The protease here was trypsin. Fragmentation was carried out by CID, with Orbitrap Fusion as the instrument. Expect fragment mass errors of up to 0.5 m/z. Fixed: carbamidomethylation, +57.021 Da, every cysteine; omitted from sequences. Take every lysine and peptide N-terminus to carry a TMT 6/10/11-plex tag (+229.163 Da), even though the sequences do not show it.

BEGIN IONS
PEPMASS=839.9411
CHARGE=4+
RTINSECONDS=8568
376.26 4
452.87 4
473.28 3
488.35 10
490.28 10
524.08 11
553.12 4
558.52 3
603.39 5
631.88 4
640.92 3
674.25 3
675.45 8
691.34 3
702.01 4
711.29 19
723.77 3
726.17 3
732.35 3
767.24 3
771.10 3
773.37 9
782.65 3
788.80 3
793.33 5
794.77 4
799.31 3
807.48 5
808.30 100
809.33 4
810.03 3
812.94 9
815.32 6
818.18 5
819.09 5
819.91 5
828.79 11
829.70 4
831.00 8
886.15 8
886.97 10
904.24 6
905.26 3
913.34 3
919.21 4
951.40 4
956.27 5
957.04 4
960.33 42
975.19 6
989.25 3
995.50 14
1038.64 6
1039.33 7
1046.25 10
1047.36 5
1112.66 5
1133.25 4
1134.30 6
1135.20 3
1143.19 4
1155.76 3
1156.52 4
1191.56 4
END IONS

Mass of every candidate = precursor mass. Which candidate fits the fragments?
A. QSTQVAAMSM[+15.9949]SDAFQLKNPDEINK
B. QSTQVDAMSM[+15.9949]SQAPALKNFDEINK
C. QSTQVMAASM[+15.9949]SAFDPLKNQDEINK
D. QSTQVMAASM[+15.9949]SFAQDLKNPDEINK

QSTQVMAASM[+15.9949]SAFDPLKNQDEINK, option C. Count of matched b and y ions: 15 for A, 7 for B, 25 for C and 19 for D.

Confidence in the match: 98%
Fragment ions: 490.28 [y2 +NK], 732.35 [y4 +EI], 828.79 [y10++], 960.33 [y12++ +FD], 995.50 [y13++ +A], 674.25 [b4], 773.37 [b5 +V], 904.24 [b6 +M], 1046.25 [b8 +AA], 1133.25 [b9 +S], 488.35 [y6++ or b7++], 711.29 [b12-NH3++ or b12-H2O++], 905.26 [b6 M+1], 1047.36 [b8 M+1]